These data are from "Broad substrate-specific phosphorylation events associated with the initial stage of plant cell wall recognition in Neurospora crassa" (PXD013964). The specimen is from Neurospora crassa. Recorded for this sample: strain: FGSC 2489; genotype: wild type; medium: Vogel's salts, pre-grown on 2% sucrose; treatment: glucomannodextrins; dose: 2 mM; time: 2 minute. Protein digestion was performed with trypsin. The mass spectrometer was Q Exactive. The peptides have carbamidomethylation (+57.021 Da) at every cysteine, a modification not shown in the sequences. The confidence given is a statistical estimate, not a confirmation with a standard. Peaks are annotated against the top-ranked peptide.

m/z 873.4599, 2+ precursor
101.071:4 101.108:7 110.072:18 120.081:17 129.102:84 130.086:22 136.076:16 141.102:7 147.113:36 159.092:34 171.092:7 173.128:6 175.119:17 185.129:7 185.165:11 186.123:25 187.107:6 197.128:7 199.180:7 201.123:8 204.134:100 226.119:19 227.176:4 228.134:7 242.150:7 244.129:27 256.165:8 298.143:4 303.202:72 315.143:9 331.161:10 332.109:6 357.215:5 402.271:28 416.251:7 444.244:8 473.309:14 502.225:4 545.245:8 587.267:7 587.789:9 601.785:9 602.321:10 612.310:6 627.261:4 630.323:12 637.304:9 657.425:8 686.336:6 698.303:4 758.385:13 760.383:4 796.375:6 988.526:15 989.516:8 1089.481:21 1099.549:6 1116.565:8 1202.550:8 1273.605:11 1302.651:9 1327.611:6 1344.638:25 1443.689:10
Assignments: 147.11 (y1 +K); 204.13 (y2 +G); 303.20 (y3 +V); 402.27 (y4 +V); 473.31 (y5 +A); 657.43 (y7 +LA); 988.53 (y10 +SED); 1302.65 (y12 +WQ); 244.13 (b2 +KD); 331.16 (b3 +S); 444.24 (b4 +L); 630.32 (b5 +W); 758.39 (b6 +Q); 1089.48 (b9 +SED); 545.25 (b9 2+); 601.79 (b10 2+ +L); 1273.61 (b11 +A); 637.30 (b11 2+); 1344.64 (b12 +A); 129.10 (y1-H2O); 130.09 (y1-NH3); 186.12 (y2-H2O); 187.11 (y2-NH3); 1099.55 (y11-NH3); 226.12 (b2-H2O); 612.31 (b5-H2O); 1327.61 (b12-NH3); 101.11 (a1); 416.25 (a4); 173.13 (SL-CO internal); 185.13 (LA internal); 201.12 (SL internal); 242.15 (AAV internal); 256.17 (LAA internal); 315.14 (WQ internal); 332.11 (SED internal); 502.23 (DSLW internal); 101.07 (immonium Q); 159.09 (immonium W)
Interpretation: KDSLWQSEDLAAVVGK
Est. probability: 99%
Share of listed intensity explained: 77%; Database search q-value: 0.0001; Protein: Fatty acid synthase subunit beta (cel-2, V5IMJ4); Protein's organism: Neurospora crassa